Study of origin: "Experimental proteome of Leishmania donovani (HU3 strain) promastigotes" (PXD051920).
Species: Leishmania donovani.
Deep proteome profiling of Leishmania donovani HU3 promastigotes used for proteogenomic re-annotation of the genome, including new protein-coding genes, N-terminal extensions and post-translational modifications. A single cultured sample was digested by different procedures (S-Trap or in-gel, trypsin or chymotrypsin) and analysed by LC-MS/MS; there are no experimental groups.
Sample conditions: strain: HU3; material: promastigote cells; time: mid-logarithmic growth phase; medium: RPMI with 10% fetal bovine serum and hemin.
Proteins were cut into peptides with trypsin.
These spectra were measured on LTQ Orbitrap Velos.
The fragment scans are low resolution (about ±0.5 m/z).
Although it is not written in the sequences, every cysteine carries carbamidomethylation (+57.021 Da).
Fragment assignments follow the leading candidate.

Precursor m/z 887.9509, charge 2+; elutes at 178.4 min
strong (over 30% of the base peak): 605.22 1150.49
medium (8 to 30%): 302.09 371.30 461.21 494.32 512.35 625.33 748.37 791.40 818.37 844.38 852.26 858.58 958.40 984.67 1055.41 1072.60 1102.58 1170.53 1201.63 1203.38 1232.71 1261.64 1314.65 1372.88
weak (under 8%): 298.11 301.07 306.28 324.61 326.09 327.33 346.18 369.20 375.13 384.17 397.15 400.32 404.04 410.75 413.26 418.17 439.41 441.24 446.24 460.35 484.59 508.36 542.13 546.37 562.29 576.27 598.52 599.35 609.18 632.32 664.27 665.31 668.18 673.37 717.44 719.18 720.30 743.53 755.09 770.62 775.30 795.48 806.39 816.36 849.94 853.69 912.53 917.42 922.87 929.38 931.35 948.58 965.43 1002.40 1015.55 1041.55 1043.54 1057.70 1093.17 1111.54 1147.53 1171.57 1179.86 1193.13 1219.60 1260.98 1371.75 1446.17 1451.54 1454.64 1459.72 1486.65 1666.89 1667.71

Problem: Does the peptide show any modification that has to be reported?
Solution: Nope.

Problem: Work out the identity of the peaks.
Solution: [(298.11, "a3"), (306.28, "y2"), (369.20, "a4"), (397.15, "b4"), (494.32, "b5-H2O"), (508.36, "y4"), (512.35, "b5"), (605.22, "y5"), (625.33, "b6"), (791.40, "y6"), (853.69, "b8"), (984.67, "b9"), (1150.49, "y9"), (1170.53, "b10"), (1171.57, "b10 isotope")]

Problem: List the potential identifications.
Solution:
1. VLIADLPMMWPSDMR	90%

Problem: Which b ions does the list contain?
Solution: b4, b5, b6, b8, b9 and b10.